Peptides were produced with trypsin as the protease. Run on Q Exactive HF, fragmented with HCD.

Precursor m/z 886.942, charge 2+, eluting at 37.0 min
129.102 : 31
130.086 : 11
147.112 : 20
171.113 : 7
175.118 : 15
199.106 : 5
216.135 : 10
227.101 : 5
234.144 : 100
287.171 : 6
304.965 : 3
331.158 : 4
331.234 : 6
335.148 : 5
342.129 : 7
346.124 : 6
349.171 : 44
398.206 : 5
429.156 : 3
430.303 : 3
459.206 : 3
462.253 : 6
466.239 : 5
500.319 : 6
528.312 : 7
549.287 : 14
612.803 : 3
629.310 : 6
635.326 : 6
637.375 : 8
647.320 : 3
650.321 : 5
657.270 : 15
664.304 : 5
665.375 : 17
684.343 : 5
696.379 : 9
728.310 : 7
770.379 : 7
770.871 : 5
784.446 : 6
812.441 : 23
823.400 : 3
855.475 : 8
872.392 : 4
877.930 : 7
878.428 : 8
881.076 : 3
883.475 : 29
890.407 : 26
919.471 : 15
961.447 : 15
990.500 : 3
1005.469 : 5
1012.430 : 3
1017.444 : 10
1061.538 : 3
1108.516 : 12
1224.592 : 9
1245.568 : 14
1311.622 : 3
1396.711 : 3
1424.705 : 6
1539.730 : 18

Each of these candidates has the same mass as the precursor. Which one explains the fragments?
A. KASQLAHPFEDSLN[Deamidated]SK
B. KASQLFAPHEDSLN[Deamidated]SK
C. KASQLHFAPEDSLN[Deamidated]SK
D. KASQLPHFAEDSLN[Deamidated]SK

C (KASQLHFAPEDSLN[Deamidated]SK). Matched b and y ions by option: 15 for A, 15 for B, 21 for C and 15 for D.

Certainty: 99%
Fragment matches:
129.10 → y1-H2O
130.09 → y1-NH3
147.11 → y1
199.11 → int. PE-CO
216.14 → y2-H2O
227.10 → int. PE
234.14 → y2
287.17 → b3
331.16 → y3-H2O
342.13 → int. PED
349.17 → y3
398.21 → b4-NH3
462.25 → y4
466.24 → int. SQLH
500.32 → a5
528.31 → b5
549.29 → y5
612.80 → b11++
637.38 → a6
647.32 → b12-H2O++
657.27 → int. PEDSLN[Deamidated]
664.30 → y6
665.38 → b6
770.38 → b14++
784.45 → a7
812.44 → b7
855.48 → a8
872.39 → y8-H2O
877.93 → prec-H2O++
878.43 → prec-NH3++
883.48 → b8
890.41 → y8
961.45 → y9
1108.52 → y10
1224.59 → b11
1245.57 → y11
1311.62 → b12
1396.71 → a13
1424.71 → b13
1539.73 → b14